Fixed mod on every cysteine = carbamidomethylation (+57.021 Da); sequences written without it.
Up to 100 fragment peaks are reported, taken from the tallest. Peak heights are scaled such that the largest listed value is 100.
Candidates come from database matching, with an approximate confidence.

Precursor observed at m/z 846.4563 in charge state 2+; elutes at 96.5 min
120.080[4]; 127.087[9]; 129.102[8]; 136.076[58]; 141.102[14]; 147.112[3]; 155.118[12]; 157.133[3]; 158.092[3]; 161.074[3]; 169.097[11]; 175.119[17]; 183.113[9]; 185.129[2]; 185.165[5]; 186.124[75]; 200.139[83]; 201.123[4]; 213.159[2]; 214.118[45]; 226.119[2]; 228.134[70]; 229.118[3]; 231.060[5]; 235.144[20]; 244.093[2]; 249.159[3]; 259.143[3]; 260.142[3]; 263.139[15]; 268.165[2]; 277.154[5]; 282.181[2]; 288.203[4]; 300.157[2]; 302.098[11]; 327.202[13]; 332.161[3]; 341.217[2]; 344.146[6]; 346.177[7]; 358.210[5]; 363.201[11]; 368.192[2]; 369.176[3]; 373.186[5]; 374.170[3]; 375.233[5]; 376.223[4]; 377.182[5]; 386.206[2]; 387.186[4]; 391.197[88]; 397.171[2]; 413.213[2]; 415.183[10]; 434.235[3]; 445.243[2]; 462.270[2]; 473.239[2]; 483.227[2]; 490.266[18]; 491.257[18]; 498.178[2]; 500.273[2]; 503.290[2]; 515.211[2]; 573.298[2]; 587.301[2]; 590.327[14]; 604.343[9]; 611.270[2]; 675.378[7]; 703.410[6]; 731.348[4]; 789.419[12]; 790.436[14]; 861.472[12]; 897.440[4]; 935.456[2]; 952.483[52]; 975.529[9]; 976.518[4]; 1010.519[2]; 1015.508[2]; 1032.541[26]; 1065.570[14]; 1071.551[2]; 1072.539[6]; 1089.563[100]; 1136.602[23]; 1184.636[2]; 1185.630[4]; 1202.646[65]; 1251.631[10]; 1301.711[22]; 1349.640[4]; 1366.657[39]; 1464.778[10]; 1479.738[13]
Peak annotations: y1 (175.119), y2 (288.203), y3 (375.233), y4 (503.290), y5 (590.327), y6 (703.410), y7 (790.436), y8 (861.472), y9 (975.529), y10 (1032.541), y11 (1089.563), y12 (1202.646), y13 (1301.711), y14 (1464.778), b2 (228.134), b3 (391.197), b4 (490.266), y1-NH3 (158.092), y3-NH3 (358.210), y5-NH3 (573.298), y10-NH3 (1015.508), y11-H2O (1071.551), y11-NH3 (1072.539), y12-H2O (1184.636), y12-NH3 (1185.630), b3-H2O (373.186), b3-NH3 (374.170), b4-NH3 (473.239), a2 (200.139), a3 (363.201), a4 (462.270), int(SI-H2O) (183.113), int(VI-CO) (185.165), int(SI) (201.123), int(VI) (213.159), int(YV-CO) (235.144), int(IY-CO) (249.159), int(YV) (263.139), int(IY) (277.154), int(VIGG) (327.202), int(IYV) (376.223), int(NASI) (386.206), imm. Y (136.076)
What it could be: {"NIYVIGGNASISQSIR": 0.99}
Modified residues: none; Formula: C73H122N22O24; Theoretical neutral mass: 1690.9002 Da; Precursor error: -1.3 ppm; Explained intensity: 60%; Bonds covered: 14 of 15; Measured neutral mass: 1690.898 Da

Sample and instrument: Cell pellets lysed by bead beating in TEAB/NaDOC/B-PER, TCA precipitation, reduction, alkylation, trypsin digestion, HLB SPE; nanoLC C18 (EASY-nLC 1200) with Q Exactive Plus Orbitrap, DDA top 10, label-free quantification. Recorded for this sample: organism: Clostridium kluyveri-dominated enrichment culture; material: cell pellet; medium: mineral medium. Proteins were proteolysed with trypsin. The fragments were produced by HCD.